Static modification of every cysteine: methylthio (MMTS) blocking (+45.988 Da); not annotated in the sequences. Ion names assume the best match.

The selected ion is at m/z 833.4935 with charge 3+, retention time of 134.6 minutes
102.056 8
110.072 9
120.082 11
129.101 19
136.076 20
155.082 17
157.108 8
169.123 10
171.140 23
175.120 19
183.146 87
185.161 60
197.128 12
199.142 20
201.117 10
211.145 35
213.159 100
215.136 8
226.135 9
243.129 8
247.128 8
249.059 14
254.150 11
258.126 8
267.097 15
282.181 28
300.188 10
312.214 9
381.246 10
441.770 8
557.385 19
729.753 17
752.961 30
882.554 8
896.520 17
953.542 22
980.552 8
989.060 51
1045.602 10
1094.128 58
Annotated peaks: {"imm. E": 102.056, "y1-H2O": 157.108, "y1": 175.120, "int. VP": 197.128, "int. PI": 211.145, "b2": 213.159, "int. PIA": 282.181, "y4": 557.385, "y20³⁺": 729.753, "y13²⁺": 752.961, "y7": 882.554, "y16²⁺": 896.520, "y17²⁺": 953.542, "y18-NH3²⁺": 980.552, "y18²⁺": 989.060, "y19²⁺": 1045.602, "y20²⁺": 1094.128}
Candidate peptides:
1) VLVPIANGTEPIEAIVPIDILRR | 0.90
Elemental formula: C114H196N30O32
Mass error: -1.8 ppm
Share of listed intensity explained: 53%
Backbone bonds with an ion: 10 of 22
Precursor neutral mass: 2497.459 Da
Order not shown by the fragments: V1-L2, G8-E10, P11-V16, P17-D19, I20-R22

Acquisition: The sample is from Solanum tuberosum. The sample: material: tuber tissue. The sample was digested using trypsin. Instrument = Q Exactive.